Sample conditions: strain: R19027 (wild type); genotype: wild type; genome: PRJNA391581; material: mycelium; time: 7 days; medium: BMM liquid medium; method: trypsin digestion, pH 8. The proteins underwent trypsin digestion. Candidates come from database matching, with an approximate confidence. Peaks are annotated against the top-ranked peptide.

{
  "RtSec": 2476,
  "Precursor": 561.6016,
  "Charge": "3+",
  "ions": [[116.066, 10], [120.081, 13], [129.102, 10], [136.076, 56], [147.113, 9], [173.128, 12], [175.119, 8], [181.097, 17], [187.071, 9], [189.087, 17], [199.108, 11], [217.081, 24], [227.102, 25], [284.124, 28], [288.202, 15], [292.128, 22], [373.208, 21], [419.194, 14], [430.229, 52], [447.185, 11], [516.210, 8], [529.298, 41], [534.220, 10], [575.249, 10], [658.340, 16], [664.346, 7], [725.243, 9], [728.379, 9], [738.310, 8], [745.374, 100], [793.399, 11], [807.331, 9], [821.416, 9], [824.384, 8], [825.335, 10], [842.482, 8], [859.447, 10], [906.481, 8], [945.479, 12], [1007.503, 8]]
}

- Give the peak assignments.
  y7 = 745.374, Imm-Y = 136.076, y4 = 430.229, y5 = 529.298, int. PEG = 284.124, int. PE = 227.102, int. SE = 217.081, b2 = 292.128, y3 = 373.208, int. SE-28 = 189.087, y6 = 658.340, y9 = 945.479, int. PE-28 = 199.108, int. PEGY = 447.185, int. PEGYS = 534.220, b7 = 825.335, y1-18 = 129.102, b5 = 575.249, y1 = 147.113, int. EG = 187.071, b7-18 = 807.331, b6 = 738.310

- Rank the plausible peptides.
  #1 YQPEGYSISEVGPEK (prob. 99%)

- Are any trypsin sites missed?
  No.